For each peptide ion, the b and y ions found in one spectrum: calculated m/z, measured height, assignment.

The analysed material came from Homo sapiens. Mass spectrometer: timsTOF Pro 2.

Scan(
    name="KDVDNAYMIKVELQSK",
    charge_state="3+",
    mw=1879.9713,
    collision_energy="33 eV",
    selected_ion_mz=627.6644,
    ions=[
    (362.203,22,"y3"),
    (416.250,44,"y7++"),
    (458.225,33,"b4"),
    (469.208,43,"b8++"),
    (475.287,62,"y4"),
    (572.267,8,"b5"),
    (604.330,32,"y5"),
    (643.305,75,"b6"),
    (655.363,18,"y11++"),
    (703.398,100,"y6"),
    (712.384,39,"y12++"),
    (760.395,38,"b13++"),
    (806.368,77,"b7"),
    (819.432,9,"y14++"),
    (824.424,18,"b14++"),
    (831.493,58,"y7"),
    (876.945,55,"y15++"),
    (937.408,41,"b8"),
    (944.578,45,"y8"),
    (1075.618,22,"y9"),
    (1238.681,8,"y10")
]
)

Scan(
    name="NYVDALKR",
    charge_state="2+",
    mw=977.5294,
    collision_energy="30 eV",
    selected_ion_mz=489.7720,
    ions=[
    (278.114,30,"b2"),
    (303.214,33,"y2"),
    (377.182,34,"b3"),
    (416.298,8,"y3"),
    (487.335,66,"y4"),
    (602.362,85,"y5"),
    (701.430,100,"y6"),
    (864.494,38,"y7")
]
)

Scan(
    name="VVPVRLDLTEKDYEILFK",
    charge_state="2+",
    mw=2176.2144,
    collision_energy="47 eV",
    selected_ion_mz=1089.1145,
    ions=[
    (395.265,37,"b4"),
    (407.265,37,"y3"),
    (927.482,85,"y7"),
    (993.609,37,"b9"),
    (1122.652,100,"b10"),
    (1398.751,44,"y11"),
    (1513.778,100,"y12")
]
)

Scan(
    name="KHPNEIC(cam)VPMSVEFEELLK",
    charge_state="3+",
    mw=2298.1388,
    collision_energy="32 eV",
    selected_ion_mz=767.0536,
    ions=[
    (266.161,21,"b2"),
    (440.211,42,"b7++"),
    (477.257,6,"b4"),
    (489.745,100,"b8++"),
    (502.324,28,"y4"),
    (503.776,39,"y8++"),
    (538.271,22,"b9++"),
    (603.792,15,"b10++"),
    (606.299,26,"b5"),
    (631.366,20,"y5"),
    (647.308,36,"b11++"),
    (661.339,66,"y11++"),
    (710.873,25,"y12++"),
    (719.383,26,"b6"),
    (761.363,12,"b13++"),
    (778.435,21,"y6"),
    (834.897,24,"b14++"),
    (879.414,21,"b7"),
    (899.419,34,"b15++"),
    (907.477,23,"y7"),
    (978.483,47,"b8"),
    (1006.546,7,"y8"),
    (1017.500,15,"y17++"),
    (1093.578,74,"y9"),
    (1206.576,13,"b10"),
    (1224.618,15,"y10"),
    (1293.608,16,"b11"),
    (1321.671,24,"y11"),
    (1420.739,6,"y12"),
    (1580.770,29,"y13")
]
)

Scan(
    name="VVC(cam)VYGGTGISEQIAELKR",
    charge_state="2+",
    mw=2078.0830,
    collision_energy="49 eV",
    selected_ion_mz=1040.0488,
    ions=[
    (303.214,10,"y2"),
    (359.175,100,"b3"),
    (416.298,74,"y3"),
    (458.243,67,"b4"),
    (545.341,10,"y4"),
    (616.378,77,"y5"),
    (621.307,42,"b5"),
    (678.328,42,"b6"),
    (729.462,45,"y6"),
    (836.397,51,"b8"),
    (986.563,51,"y8"),
    (1073.595,62,"y9"),
    (1186.679,20,"y10"),
    (1243.700,10,"y11"),
    (1344.748,23,"y12"),
    (1401.770,22,"y13"),
    (1458.791,21,"y14"),
    (1463.720,32,"b14"),
    (1621.854,52,"y15")
]
)

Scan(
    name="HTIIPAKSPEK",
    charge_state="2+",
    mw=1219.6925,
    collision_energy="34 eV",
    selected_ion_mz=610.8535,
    ions=[
    (276.155,31,"y2"),
    (352.198,20,"b3"),
    (373.208,100,"y3"),
    (460.240,29,"y4"),
    (465.282,42,"b4"),
    (562.335,21,"b5"),
    (588.335,8,"y5"),
    (756.425,84,"y7"),
    (869.509,47,"y8"),
    (982.593,78,"y9"),
    (1083.641,19,"y10")
]
)

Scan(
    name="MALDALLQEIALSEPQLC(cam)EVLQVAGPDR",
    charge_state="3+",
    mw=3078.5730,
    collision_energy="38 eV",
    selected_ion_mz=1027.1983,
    ions=[
    (316.169,22,"b3"),
    (371.696,23,"y7++"),
    (387.199,38,"y3"),
    (431.196,44,"b4"),
    (444.220,97,"y4"),
    (502.233,40,"b5"),
    (515.257,60,"y5"),
    (614.326,63,"y6"),
    (615.317,32,"b6"),
    (742.384,10,"y7"),
    (791.406,100,"y14++"),
    (855.468,31,"y8"),
    (856.460,10,"b8"),
    (955.986,11,"y17++"),
    (985.502,19,"b9"),
    (1048.046,31,"y19++"),
    (1083.579,42,"y10"),
    (1098.586,44,"b10"),
    (1169.623,55,"b11"),
    (1233.139,32,"y22++"),
    (1243.610,32,"y11"),
    (1282.708,43,"b12"),
    (1356.694,32,"y12"),
    (1369.740,35,"b13"),
    (1581.805,9,"y14")
]
)

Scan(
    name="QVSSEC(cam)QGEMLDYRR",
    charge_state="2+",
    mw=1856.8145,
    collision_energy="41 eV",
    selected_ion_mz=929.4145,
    ions=[
    (494.283,100,"y3"),
    (609.310,36,"y4"),
    (691.272,29,"b6"),
    (722.394,15,"y5"),
    (853.435,13,"y6"),
    (876.352,13,"b8"),
    (1005.394,13,"b9"),
    (1039.499,13,"y8"),
    (1136.435,13,"b10"),
    (1327.588,48,"y10"),
    (1364.546,32,"b12"),
    (1683.710,16,"b14")
]
)

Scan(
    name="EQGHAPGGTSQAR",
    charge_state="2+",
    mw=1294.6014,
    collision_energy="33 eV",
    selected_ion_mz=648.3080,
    ions=[
    (452.189,32,"b4"),
    (523.226,12,"b5"),
    (562.294,25,"y5"),
    (619.316,32,"y6"),
    (676.337,5,"y7"),
    (773.390,100,"y8"),
    (844.427,25,"y9"),
    (981.486,11,"y10"),
    (1038.508,6,"y11")
]
)

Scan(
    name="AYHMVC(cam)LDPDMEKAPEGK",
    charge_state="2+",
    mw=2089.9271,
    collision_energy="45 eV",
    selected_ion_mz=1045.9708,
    ions=[
    (372.167,72,"b3"),
    (430.230,53,"y4"),
    (501.267,95,"y5"),
    (503.207,28,"b4"),
    (602.276,58,"b5"),
    (762.306,100,"b6"),
    (889.445,82,"y8"),
    (990.417,31,"b8"),
    (1101.525,31,"y10"),
    (1202.497,31,"b10"),
    (1216.551,58,"y11"),
    (1489.666,36,"y13"),
    (1590.675,34,"b13")
]
)

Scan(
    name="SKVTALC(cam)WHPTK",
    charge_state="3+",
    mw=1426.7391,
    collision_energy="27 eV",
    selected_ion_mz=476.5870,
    ions=[
    (315.203,11,"b3"),
    (345.213,39,"y3"),
    (414.695,13,"y6++"),
    (471.237,100,"y7++"),
    (482.272,61,"y4"),
    (487.287,37,"b5"),
    (506.755,46,"y8++"),
    (557.279,24,"y9++"),
    (600.372,28,"b6"),
    (668.352,21,"y5"),
    (828.382,12,"y6"),
    (941.466,41,"y7"),
    (1012.503,11,"y8")
]
)

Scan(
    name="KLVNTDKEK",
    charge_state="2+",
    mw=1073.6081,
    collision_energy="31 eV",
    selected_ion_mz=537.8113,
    ions=[
    (276.155,58,"y2"),
    (341.255,80,"b3"),
    (404.250,55,"y3"),
    (519.277,54,"y4"),
    (620.325,74,"y5"),
    (671.372,55,"b6"),
    (734.368,31,"y6"),
    (799.467,59,"b7"),
    (833.436,69,"y7"),
    (946.520,100,"y8")
]
)

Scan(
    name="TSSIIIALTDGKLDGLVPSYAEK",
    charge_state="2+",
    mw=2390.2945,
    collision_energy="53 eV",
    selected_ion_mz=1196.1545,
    ions=[
    (502.287,19,"b5"),
    (615.371,100,"b6"),
    (694.341,46,"y6"),
    (793.409,21,"y7"),
    (799.492,21,"b8"),
    (900.540,79,"b9"),
    (963.515,19,"y9"),
    (1313.767,54,"b13"),
    (1376.742,29,"y13"),
    (1428.794,46,"b14"),
    (1697.968,21,"b17")
]
)

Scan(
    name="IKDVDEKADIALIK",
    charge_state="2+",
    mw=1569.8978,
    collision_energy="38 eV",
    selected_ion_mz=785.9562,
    ions=[
    (242.186,100,"b2"),
    (260.197,26,"y2"),
    (357.213,38,"b3"),
    (373.281,73,"y3"),
    (444.318,25,"y4"),
    (456.282,22,"b4"),
    (557.402,10,"y5"),
    (571.309,23,"b5"),
    (672.429,21,"y6"),
    (700.351,88,"b6"),
    (743.466,67,"y7"),
    (828.446,12,"b7"),
    (871.561,34,"y8"),
    (899.483,61,"b8"),
    (1000.604,11,"y9"),
    (1014.510,10,"b9"),
    (1115.631,74,"y10"),
    (1127.594,10,"b10"),
    (1198.631,11,"b11"),
    (1214.699,50,"y11"),
    (1311.715,19,"b12"),
    (1329.726,40,"y12")
]
)